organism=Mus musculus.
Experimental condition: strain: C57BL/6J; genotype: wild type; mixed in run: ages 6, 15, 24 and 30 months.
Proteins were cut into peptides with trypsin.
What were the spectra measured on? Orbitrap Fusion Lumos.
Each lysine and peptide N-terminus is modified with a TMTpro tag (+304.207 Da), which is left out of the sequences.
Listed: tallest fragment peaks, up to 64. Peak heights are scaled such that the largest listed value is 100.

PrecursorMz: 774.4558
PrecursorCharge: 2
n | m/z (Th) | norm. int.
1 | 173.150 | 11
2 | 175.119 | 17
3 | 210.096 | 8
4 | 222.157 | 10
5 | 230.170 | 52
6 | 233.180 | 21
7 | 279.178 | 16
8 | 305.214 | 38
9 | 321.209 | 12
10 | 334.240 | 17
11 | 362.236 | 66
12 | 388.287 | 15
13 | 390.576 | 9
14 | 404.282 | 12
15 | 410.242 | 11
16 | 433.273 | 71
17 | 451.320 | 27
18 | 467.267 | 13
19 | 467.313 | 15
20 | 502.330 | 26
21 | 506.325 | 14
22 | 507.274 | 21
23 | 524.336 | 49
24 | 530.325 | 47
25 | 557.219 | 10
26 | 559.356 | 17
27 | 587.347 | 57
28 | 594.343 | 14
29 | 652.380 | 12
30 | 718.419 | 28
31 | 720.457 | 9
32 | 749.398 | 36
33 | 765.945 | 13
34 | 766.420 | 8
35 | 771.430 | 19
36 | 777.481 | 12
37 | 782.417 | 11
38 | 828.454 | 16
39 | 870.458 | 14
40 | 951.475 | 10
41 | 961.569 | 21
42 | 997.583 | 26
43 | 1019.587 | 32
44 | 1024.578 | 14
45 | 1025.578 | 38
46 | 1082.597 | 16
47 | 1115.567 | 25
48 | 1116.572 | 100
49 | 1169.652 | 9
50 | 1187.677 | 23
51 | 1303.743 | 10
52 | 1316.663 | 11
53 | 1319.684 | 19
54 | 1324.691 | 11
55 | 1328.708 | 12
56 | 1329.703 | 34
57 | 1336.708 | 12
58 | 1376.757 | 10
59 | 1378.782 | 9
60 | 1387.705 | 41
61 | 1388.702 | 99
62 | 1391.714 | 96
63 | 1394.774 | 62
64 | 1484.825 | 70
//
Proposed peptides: none found